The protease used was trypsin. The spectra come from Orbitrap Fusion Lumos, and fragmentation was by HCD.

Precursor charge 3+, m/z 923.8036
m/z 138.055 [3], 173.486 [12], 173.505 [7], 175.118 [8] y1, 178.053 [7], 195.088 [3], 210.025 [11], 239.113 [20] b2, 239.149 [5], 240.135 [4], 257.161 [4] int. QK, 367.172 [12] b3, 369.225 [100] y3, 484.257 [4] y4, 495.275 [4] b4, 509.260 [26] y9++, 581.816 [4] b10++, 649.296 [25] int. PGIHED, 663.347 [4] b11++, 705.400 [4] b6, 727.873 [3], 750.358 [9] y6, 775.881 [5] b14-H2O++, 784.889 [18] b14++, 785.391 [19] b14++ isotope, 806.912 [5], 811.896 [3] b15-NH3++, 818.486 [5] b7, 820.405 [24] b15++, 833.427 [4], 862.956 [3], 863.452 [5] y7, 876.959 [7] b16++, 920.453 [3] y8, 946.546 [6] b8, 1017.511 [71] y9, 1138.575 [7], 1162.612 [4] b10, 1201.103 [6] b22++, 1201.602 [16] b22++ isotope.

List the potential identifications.
1) THQKPIIQSEYGADAIPGIHEDPPR (99%)